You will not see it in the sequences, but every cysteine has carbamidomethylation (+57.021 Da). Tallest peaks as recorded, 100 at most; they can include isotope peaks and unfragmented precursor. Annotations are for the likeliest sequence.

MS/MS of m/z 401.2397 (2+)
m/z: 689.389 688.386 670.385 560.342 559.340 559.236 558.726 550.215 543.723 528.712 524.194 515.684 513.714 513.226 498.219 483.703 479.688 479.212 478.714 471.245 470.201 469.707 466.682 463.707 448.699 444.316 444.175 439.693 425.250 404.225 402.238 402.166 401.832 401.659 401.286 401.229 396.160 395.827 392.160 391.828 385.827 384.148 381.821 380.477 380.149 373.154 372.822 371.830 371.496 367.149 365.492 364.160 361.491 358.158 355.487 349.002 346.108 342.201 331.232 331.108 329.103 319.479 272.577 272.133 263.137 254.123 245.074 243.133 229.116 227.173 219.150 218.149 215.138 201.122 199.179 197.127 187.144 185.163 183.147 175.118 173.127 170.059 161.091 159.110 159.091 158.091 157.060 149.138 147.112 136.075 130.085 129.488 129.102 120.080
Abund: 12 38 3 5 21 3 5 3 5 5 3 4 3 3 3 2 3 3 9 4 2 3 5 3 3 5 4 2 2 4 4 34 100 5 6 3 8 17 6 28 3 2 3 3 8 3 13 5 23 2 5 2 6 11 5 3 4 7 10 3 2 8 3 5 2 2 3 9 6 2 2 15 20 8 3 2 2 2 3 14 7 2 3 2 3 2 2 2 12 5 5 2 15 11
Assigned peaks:
| m/z | ion |
|---|---|
| 147.112 | y(1) |
| 218.149 | y(2) |
| 331.232 | y(3) |
| 444.316 | y(4) |
| 559.340 | y(5) |
| 688.386 | y(6) |
| 243.133 | b(2) |
| 358.158 | b(3) |
| 471.245 | b(4) |
| 129.102 | y(1)-H2O |
| 130.085 | y(1)-NH3 |
| 201.122 | y(2)-NH3 |
| 215.138 | a(2) |
| 342.201 | DIL internal |
| 219.150 | y(2) 13C |
| 560.342 | y(5) 13C |
| 689.389 | y(6) 13C |
Candidates:
  IEDILAK 0.99
Modified residues: none
Formula: C36H64N8O12
Monoisotopic mass: 800.4644 Da
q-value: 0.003
Species: Caenorhabditis elegans
Precursor neutral mass: 800.465 Da
Stretches of unproven order: none

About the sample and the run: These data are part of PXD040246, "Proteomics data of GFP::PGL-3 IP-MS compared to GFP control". Sample: Caenorhabditis elegans. Sample conditions: material: embryos; treatment: heat stress (26 °C); extract: GFP-Trap immunoprecipitation. Proteolysis was carried out with trypsin. Run on Orbitrap Exploris 480, fragmented with HCD.